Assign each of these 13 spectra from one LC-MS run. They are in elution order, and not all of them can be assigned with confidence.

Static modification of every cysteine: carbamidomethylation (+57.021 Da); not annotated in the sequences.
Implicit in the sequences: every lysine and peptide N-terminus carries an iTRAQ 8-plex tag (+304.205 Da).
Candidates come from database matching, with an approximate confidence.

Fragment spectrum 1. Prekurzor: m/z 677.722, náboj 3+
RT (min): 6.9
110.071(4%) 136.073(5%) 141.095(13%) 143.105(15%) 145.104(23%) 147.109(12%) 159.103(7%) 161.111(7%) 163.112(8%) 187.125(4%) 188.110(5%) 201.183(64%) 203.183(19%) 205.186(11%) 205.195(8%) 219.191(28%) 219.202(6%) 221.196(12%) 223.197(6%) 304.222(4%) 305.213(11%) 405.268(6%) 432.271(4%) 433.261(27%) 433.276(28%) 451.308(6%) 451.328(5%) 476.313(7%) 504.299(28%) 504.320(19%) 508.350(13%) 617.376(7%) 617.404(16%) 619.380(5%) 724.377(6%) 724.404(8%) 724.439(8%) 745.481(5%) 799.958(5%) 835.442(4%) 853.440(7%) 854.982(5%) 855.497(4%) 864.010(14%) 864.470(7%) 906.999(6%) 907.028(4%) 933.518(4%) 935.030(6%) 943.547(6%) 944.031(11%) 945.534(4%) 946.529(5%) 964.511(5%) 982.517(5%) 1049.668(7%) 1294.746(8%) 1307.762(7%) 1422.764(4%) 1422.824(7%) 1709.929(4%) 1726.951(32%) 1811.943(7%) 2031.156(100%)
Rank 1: QAIKEESEGK (prob. 0.99)
Fragment matches: a1 at 405.268, b1 at 433.276, y1 at 451.308, a2 at 476.313, b2 at 504.299, b3 at 617.404, y3-18 at 619.380, y4 at 724.404, y9^2 at 799.958, y5-18 at 835.442, y5 at 853.440, y6 at 982.517, b4 at 1049.668, b6 at 1307.762, precursor at 2031.156

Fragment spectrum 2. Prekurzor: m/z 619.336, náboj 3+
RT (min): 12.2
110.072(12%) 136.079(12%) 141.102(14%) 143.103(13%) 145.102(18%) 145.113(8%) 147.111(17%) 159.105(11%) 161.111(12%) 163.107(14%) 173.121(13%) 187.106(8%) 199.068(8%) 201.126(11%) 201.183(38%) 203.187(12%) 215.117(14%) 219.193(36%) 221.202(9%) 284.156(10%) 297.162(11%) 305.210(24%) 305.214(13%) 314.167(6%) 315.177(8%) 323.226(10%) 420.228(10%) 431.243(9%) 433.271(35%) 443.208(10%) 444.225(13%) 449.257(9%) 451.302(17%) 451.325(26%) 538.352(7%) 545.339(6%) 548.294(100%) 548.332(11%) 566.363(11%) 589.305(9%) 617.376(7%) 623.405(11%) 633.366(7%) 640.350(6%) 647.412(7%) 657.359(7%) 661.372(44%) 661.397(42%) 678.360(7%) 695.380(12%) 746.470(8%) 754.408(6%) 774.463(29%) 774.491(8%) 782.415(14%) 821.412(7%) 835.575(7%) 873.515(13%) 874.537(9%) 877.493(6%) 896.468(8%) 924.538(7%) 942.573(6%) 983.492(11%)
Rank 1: QDIIVSNSEDK (prob. 0.99)
Fragment matches: tag ion at 305.210, b1 at 433.271, y1 at 451.325, b2 at 548.294, y2-18 at 548.332, b3 at 661.372, y3-17 at 678.360, y3 at 695.380, a4 at 746.470, b4 at 774.463, y4 at 782.415, y5 at 896.468, b6-18 at 942.573, y6 at 983.492

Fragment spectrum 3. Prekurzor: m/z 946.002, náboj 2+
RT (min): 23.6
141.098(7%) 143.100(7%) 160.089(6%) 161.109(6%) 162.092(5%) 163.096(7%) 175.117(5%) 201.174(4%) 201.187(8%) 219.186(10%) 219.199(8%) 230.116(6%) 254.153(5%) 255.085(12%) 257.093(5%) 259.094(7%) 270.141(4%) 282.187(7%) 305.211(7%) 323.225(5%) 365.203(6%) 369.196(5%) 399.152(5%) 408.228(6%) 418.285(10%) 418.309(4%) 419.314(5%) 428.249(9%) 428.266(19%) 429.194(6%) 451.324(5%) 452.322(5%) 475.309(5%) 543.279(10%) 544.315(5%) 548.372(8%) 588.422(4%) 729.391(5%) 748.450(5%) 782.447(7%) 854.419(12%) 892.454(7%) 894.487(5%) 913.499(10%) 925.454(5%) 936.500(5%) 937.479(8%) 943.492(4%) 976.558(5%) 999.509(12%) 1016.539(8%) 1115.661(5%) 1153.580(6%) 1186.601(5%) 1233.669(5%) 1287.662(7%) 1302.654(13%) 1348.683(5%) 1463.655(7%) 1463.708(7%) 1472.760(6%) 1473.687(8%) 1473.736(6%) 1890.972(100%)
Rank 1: ISGSAGDVLEDDPVGR (prob. 0.90)
Fragment matches: y1 at 175.117, tag ion at 305.211, y4 at 428.266, y5 at 543.279, b7 at 892.454, precursor-17^2 at 937.479, y9 at 999.509, b10 at 1233.669, b11 at 1348.683, b12 at 1463.708, y15 at 1473.687, precursor at 1890.972

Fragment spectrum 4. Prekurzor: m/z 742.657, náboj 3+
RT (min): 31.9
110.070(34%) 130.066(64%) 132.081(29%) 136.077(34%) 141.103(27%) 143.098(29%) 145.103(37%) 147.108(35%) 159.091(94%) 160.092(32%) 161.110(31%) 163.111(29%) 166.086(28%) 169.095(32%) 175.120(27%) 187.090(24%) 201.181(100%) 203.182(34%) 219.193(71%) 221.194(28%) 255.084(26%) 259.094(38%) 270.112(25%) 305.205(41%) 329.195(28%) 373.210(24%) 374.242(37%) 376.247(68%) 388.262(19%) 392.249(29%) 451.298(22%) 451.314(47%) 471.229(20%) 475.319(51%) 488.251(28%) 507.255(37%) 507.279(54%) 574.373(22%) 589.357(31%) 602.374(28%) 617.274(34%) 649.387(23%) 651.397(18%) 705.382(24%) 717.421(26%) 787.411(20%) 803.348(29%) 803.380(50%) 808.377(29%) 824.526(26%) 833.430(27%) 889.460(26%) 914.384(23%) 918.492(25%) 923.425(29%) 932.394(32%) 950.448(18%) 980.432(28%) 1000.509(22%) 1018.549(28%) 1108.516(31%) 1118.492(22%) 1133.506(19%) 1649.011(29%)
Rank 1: SDWDDGQWEWEDTPR (prob. 0.99)
Fragment matches: imm W at 159.091, y1 at 175.120, b1 at 392.249, y4-17 at 471.229, y4 at 488.251, b2 at 507.279, y6 at 803.380, b4 at 808.377, y7-18 at 914.384, b5 at 923.425, y7 at 932.394, b6 at 980.432, y8 at 1118.492

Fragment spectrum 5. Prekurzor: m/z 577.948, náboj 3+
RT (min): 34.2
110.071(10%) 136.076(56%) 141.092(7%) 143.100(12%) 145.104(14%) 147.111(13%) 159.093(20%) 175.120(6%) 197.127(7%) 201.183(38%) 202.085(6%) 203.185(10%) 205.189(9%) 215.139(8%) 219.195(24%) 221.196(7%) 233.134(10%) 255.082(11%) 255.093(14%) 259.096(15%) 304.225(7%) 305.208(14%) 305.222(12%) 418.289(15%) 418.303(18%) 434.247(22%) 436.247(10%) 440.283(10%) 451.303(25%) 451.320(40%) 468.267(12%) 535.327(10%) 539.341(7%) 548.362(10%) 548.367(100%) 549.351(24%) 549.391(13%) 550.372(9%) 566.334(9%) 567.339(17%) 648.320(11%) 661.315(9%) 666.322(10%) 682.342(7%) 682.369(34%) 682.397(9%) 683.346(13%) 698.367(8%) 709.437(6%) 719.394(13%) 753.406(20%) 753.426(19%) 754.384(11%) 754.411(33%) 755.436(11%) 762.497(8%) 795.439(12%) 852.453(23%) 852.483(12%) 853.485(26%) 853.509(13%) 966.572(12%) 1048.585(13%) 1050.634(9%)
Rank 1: MVYPYLPEEMR (prob. 0.55)
Fragment matches: imm Y at 136.076, y1 at 175.120, b1 at 436.247, b2 at 535.327, b4 at 795.439

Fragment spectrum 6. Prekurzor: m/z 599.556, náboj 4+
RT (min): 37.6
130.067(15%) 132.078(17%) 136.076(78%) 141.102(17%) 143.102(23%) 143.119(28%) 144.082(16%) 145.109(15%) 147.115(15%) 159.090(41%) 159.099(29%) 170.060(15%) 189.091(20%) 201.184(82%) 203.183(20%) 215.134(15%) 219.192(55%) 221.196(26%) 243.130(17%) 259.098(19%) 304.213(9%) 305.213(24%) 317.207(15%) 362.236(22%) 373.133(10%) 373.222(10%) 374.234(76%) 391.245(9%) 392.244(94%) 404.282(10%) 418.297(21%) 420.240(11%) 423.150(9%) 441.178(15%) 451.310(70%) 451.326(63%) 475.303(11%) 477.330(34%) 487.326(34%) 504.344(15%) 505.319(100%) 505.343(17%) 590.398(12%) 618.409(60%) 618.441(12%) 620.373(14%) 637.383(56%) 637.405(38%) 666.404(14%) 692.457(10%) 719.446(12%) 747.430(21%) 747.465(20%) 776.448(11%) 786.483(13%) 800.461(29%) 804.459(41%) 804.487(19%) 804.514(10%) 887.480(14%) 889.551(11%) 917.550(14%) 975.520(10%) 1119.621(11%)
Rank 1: SILEGLSDSTNSSYWK (prob. 0.99)
Fragment matches: imm Y at 136.076, imm W at 159.090, tag ion at 305.213, b1 at 392.244, y1 at 451.326, a2 at 477.330, b2-18 at 487.326, b3 at 618.409, y2-17 at 620.373, y2 at 637.405, b4 at 747.465, y3 at 800.461, b5 at 804.487, y4 at 887.480, b6 at 917.550, b8 at 1119.621

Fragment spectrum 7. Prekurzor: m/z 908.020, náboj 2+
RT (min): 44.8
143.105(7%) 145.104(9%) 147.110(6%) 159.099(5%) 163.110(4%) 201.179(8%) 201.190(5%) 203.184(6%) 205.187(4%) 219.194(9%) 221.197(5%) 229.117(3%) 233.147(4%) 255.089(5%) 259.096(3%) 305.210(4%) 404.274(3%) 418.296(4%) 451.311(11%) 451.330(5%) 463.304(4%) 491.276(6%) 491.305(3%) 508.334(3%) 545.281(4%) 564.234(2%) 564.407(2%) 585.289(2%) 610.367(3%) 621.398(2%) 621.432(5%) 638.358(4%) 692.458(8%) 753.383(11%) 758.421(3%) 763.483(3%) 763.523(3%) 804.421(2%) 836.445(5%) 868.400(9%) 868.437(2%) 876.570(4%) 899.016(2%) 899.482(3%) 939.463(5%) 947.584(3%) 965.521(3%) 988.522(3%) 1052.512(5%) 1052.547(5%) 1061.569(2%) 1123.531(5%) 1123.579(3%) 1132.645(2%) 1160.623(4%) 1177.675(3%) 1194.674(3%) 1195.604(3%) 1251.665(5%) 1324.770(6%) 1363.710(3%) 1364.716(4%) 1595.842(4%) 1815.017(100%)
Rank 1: WFDDALAAGLK (prob. 0.99)
Fragment matches: tag ion at 305.210, y1 at 451.311, a1 at 463.304, y2 at 564.407, a2 at 610.367, y3 at 621.432, b2 at 638.358, y4 at 692.458, b3 at 753.383, y5 at 763.483, b4 at 868.400, y6 at 876.570, precursor-18^2 at 899.016, b5 at 939.463, b6 at 1052.547, b7 at 1123.579, y9 at 1177.675, b10 at 1364.716, precursor at 1815.017

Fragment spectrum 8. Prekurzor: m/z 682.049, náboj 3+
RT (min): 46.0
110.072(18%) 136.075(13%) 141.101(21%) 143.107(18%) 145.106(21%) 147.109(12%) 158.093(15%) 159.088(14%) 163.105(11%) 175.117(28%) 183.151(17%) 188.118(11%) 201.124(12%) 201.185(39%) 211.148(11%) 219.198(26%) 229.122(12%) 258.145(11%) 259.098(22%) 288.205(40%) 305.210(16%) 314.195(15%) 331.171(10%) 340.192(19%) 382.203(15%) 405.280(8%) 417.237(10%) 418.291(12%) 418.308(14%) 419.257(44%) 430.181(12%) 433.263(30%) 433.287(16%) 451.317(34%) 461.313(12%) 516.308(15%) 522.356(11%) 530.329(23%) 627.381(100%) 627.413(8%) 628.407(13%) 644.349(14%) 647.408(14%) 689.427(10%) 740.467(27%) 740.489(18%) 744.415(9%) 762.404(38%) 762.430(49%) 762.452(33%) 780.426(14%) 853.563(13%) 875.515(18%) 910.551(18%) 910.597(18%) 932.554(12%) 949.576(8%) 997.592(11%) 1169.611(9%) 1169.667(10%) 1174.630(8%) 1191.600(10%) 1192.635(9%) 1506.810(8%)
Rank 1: QTLDLGDSGLLPLEIR (prob. 0.99)
Fragment matches: y1-17 at 158.093, y1 at 175.117, internal SGL at 258.145, y2 at 288.205, tag ion at 305.210, y5^2 at 314.195, a1 at 405.280, b1 at 433.263, b2-18 at 516.308, y4 at 530.329, y5 at 627.381, b3 at 647.408, y6 at 740.467, b4-18 at 744.415, b4 at 762.430, y7 at 853.563, b5 at 875.515, y9 at 997.592, y11 at 1169.667, b9 at 1191.600

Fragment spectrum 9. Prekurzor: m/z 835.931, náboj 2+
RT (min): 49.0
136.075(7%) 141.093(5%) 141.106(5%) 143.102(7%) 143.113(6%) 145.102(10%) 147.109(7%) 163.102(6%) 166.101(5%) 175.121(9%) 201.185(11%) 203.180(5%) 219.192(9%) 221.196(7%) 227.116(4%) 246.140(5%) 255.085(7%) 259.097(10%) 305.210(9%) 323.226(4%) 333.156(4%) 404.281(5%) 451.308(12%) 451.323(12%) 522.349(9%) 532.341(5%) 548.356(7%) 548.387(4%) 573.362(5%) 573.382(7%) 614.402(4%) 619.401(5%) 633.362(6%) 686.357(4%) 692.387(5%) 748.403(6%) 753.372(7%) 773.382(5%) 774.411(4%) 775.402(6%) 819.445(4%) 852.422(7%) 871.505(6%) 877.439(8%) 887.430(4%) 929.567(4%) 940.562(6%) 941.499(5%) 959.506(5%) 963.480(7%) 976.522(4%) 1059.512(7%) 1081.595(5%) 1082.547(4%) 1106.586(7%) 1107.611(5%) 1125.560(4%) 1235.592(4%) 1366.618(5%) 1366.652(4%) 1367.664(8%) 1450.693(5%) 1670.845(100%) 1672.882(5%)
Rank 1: MEGMVMDLTLAR (prob. 0.90)
Fragment matches: y1 at 175.121, y5 at 573.362, b4 at 753.372, y7 at 819.445, b5 at 852.422, y10 at 1106.586, y11 at 1235.592

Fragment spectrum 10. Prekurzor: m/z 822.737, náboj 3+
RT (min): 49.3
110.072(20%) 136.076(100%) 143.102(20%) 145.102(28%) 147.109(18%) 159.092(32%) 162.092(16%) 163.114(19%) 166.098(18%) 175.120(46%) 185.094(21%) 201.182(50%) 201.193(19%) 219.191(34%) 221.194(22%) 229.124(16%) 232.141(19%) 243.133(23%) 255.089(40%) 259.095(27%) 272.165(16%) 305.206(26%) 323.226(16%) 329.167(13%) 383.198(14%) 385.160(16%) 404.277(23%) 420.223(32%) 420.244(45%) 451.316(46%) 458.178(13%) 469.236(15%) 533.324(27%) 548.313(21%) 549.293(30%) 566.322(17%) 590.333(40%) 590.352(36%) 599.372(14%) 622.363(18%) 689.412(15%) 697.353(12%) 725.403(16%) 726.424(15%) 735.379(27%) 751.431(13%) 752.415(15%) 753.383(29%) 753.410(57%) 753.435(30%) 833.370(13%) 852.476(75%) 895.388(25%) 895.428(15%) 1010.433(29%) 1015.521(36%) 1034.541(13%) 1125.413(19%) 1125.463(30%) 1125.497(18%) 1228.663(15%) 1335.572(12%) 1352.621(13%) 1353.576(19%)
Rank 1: DLGYVYVNIDDCWSSVTR (prob. 0.99)
Fragment matches: imm Y at 136.076, imm W at 159.092, y1 at 175.120, b1 at 420.244, b2 at 533.324, y5 at 549.293, b3 at 590.352, y6 at 735.379, b4 at 753.410, b5 at 852.476, y8 at 1010.433, b6 at 1015.521, y9 at 1125.463, b8 at 1228.663, y11-17 at 1335.572

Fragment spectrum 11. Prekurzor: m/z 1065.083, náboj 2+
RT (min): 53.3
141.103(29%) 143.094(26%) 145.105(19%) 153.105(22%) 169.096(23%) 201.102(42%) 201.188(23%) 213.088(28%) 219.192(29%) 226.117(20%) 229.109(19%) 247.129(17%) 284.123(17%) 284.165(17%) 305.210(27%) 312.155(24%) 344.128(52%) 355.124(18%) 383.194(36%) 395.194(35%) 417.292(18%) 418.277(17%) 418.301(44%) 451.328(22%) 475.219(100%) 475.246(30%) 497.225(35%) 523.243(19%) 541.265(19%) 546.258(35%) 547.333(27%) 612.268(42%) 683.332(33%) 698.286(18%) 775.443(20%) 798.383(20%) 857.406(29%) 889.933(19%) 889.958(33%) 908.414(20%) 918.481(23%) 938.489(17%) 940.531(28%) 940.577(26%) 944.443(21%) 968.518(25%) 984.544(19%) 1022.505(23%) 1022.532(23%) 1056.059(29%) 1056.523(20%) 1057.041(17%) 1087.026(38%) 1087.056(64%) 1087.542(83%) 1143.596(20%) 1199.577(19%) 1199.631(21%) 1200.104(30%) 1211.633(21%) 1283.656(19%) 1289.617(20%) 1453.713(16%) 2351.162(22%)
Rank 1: IEEELGSVAVYAGANFR (prob. 0.90)
Fragment matches: tag ion at 305.210, b1 at 418.301, b2 at 547.333, y7 at 798.383, precursor-18^2 at 1056.059, y12 at 1211.633

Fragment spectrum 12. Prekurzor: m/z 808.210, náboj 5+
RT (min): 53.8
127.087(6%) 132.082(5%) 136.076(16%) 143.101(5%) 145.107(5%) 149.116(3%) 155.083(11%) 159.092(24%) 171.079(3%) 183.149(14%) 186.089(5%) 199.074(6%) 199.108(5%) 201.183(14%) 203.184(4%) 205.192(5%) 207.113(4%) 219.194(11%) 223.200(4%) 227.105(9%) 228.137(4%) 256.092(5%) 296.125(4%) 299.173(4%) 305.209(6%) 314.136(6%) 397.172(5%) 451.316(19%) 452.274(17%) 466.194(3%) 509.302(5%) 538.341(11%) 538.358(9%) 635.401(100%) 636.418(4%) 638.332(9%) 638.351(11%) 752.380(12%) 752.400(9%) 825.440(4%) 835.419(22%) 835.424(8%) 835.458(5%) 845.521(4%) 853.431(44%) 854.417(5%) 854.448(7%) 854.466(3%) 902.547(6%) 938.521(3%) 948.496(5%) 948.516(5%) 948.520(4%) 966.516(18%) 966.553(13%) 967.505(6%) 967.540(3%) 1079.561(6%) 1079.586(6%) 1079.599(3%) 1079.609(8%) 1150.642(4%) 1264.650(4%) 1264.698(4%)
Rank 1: FGENTIIANIDTGVWPESTSFDDTGYGPIPSK (prob. 0.90)
Fragment matches: internal GP-28 at 127.087, imm Y at 136.076, internal GP at 155.083, imm W at 159.092, internal AN at 186.089, internal PES-18 at 296.125, internal IAN at 299.173, tag ion at 305.209, internal PES at 314.136, y1 at 451.316, b1 at 452.274, b2 at 509.302, y2 at 538.358, y3 at 635.401, b3 at 638.351, b4 at 752.380, a5 at 825.440, b5-18 at 835.424, b5 at 853.431, y6 at 902.547, a6 at 938.521, b6-18 at 948.516, b6 at 966.516, b7 at 1079.599, b8 at 1150.642, b9 at 1264.698

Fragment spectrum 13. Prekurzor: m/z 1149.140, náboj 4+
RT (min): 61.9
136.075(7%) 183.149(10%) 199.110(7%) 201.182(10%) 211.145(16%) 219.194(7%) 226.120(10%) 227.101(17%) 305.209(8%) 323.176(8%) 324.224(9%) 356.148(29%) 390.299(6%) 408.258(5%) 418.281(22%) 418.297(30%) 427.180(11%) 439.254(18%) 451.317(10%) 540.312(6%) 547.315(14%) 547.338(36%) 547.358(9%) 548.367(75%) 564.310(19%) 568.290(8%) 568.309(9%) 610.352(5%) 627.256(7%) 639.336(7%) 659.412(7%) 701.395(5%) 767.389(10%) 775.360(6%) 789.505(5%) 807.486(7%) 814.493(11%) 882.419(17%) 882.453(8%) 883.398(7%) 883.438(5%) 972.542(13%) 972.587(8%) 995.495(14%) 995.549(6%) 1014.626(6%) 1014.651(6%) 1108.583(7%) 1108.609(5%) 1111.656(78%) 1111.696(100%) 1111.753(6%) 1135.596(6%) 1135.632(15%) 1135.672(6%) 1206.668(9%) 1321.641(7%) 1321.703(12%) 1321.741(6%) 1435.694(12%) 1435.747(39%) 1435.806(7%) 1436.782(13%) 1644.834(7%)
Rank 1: IEPGLSAYADNPEEAAESLIPLLDEAQDIIPPQLQPK (prob. 0.90)
Fragment matches: imm Y at 136.075, internal IP-28 at 183.149, internal EP-28 at 199.110, internal IP at 211.145, internal PQ at 226.120, internal EP at 227.101, internal PEE at 356.148, a1 at 390.299, b1 at 418.297, internal PEEA at 427.180, internal PLLD at 439.254, y1 at 451.317, b2 at 547.338, y2 at 548.367, internal PLLDEA at 639.336, y3-17 at 659.412, y4 at 789.505, b5 at 814.493, y6 at 1014.626, y7 at 1111.696, b8 at 1135.632, b9 at 1206.668, b10 at 1321.703, b11 at 1435.747, b13-17 at 1644.834

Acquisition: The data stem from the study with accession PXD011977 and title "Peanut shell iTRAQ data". Taxonomy: Arachis hypogaea. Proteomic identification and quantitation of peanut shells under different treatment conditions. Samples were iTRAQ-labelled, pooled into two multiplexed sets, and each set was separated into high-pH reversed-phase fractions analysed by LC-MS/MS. Recorded for this sample: run type: fraction series; material: shell; extract: high-pH reversed-phase peptide fraction; itraq channels: mixed treatment conditions. Peptides were generated by digestion with trypsin. Data acquired on TripleTOF 5600.